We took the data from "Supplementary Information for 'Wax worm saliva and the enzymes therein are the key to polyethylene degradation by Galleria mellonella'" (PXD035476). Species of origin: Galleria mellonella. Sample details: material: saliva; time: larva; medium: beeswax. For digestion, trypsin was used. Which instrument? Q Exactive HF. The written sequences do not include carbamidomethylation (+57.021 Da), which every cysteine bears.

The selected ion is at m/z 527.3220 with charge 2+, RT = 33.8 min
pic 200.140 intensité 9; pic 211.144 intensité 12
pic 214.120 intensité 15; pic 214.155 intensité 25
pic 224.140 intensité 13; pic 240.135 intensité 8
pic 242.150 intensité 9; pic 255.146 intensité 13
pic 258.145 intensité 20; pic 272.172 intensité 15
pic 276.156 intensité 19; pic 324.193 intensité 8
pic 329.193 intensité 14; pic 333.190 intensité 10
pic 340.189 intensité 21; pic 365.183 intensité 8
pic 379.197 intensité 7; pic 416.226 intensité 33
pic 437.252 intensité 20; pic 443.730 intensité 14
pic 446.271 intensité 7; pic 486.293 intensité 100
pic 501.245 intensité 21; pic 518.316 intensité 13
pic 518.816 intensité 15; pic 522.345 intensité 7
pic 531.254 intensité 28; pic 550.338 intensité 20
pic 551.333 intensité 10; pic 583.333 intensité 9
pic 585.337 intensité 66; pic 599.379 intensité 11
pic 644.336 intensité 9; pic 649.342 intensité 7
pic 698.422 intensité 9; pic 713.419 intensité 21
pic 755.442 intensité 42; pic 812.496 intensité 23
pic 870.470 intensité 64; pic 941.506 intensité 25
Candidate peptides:
- QLVNIPLEK	0.99
Modifications: none
Formula: C48H84N12O14
Theoretical neutral mass: 1052.6230 Da
Cleavages seen: 5 of 8
Protein: Carboxylic ester hydrolase (LOC113519894, A0ABM3MZ31)
Position in protein: 323-331
Protein's organism: Galleria mellonella
Precursor neutral mass: 1052.629 Da
Peak identities: 276.16 [y2], 486.29 [y4], 599.38 [y5], 713.42 [y6], 812.50 [y7], 242.15 [b2], 258.15 [y2-H2O], 224.14 [b2-H2O], 324.19 [b3-NH3], 437.25 [b4-H2O], 550.34 [b5-H2O], 214.16 [a2], 518.32 [p-H2O 2+], 340.19 [int. PLE], 518.82 [p-H2O 2+ 13C]